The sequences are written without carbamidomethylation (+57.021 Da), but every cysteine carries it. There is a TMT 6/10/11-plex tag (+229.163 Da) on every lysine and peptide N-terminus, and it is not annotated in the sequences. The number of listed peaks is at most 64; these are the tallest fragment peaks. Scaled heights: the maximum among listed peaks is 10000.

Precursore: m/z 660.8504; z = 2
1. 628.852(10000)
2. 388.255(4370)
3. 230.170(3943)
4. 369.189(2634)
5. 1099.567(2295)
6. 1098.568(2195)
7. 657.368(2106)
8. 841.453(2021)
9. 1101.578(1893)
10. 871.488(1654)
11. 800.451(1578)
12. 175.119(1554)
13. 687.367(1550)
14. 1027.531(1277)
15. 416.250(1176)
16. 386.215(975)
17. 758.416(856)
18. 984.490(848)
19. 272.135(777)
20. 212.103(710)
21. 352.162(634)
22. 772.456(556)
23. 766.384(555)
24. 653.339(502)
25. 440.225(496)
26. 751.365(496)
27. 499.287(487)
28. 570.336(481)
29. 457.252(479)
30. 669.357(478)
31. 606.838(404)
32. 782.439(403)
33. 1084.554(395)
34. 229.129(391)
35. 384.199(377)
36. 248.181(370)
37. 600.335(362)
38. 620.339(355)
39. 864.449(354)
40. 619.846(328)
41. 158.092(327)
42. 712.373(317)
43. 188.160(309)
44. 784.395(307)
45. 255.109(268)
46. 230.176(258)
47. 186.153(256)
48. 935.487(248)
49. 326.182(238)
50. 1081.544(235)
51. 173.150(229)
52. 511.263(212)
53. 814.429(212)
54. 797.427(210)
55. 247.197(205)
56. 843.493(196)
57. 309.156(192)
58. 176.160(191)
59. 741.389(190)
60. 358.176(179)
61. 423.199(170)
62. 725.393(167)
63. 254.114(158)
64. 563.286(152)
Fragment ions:
  175.119 y1 +R
  386.215 y3 +PN
  457.252 y4 +A
  229.129 y4++
  570.336 y5 +L
  657.368 y6 +S
  758.416 y7 +T
  416.250 b1 +W
  563.286 b2 +M(ox)
  751.365 b4 +TS
  864.449 b5 +L
  935.487 b6 +A
  158.092 y1-NH3
  272.135 y2-NH3
  369.189 y3-NH3
  440.225 y4-NH3
  741.389 y7-NH3
  841.453 y8-CH4SO
  499.287 b2-CH4SO
  600.335 b3-CH4SO
  687.367 b4-CH4SO
  800.451 b5-CH4SO
  871.488 b6-CH4SO
  388.255 a1
  628.852 p-CH4SO++
  230.170 cleaved tag
First choice: WM(ox)TSLAPNR
Assignment confidence: 0.99
Not ruled out: none close
Elemental formula: C55[13C]4H94N15[15N]O16S
Calculated monoisotopic mass: 1319.6859 Da
Precursor error: +0.3 ppm
Explained intensity: 68%
Observed mass: 1319.686 Da
Residues the ladder does not order: P7-N8

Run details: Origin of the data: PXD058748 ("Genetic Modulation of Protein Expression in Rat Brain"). The biological material was derived from Rattus norvegicus. Proteins were cut into peptides with trypsin. MS/MS on Orbitrap Fusion, fragmentation by HCD.